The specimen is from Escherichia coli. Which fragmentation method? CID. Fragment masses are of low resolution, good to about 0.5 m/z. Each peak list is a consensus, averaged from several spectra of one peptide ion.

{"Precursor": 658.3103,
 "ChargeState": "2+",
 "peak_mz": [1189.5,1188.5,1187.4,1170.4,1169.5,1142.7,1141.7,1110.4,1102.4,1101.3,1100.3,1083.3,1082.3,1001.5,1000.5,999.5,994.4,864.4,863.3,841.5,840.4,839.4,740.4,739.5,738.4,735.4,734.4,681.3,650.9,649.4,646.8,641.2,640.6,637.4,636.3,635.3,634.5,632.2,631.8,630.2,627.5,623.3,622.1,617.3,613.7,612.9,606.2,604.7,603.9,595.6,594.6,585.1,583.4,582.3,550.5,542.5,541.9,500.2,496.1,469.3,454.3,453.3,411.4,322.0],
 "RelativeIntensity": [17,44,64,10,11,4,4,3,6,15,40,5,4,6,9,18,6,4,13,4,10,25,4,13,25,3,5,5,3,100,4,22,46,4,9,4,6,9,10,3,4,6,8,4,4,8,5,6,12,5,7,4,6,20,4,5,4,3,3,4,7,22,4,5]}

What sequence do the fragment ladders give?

The neutral mass of the precursor (m/z 658.3103, 2+) is 1314.606 Da.

y series, read from the C-terminus, starting from water plus a proton (19.018):
y2 322.0: +303.0 = a gap (could be F + R, or M(+15.99) + R, in either order)
y3 453.3: +131.3 = M
y4 582.3: +129.0 = E
y5 681.3: +99.0 = V
y6 738.4: +57.1 = G
y7 839.4: +101.0 = T
y? 999.5: +160.1 = a gap (could be C + G, in either order)
y? 1100.3: +100.8 = T
y? 1187.4: +87.1 = S
Beyond the last y ion, up to the whole peptide (MH+): 128.2 = K/Q

b series read N-terminus first; origin at a proton (1.007):
b? 734.4: +733.4 = residues left unassigned
b? 863.3: +128.9 = E
b? 994.4: +131.1 = M
b? 1141.7: +147.3 = F
Between the last b ion and the whole peptide (MH+ - H2O): 155.9 = R

Reading, N- to C-terminus: (K/Q)ST(160.1 Da)TGVEMFR (unresolved stretches are given as masses).

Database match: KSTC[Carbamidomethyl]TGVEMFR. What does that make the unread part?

160.1: C[Carbamidomethyl], 160.031 by calculation
The whole peptide comes to 1314.606 Da, against 1314.606 measured.

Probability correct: 0.99
Matched peaks:
- 322.0: y(2)
- 453.3: y(3)
- 454.3: y(3) iso1
- 582.3: y(4)
- 583.4: y(4) iso1
- 617.3: b(6)-H2O
- 649.4: parent-H2O^2
- 681.3: y(5)
- 734.4: b(7)
- 735.4: b(7) iso1
- 738.4: y(6)
- 739.5: y(6) iso1
- 839.4: y(7)
- 840.4: y(7) iso1
- 863.3: b(8)
- 864.4: b(8) iso1
- 994.4: b(9)
- 999.5: y(8)
- 1000.5: y(8) iso1
- 1100.3: y(9)
- 1101.3: y(9) iso1
- 1141.7: b(10)
- 1142.7: b(10) iso1
- 1169.5: y(10)-H2O
- 1170.4: y(10)-H2O iso1
- 1187.4: y(10)
- 1188.5: y(10) iso1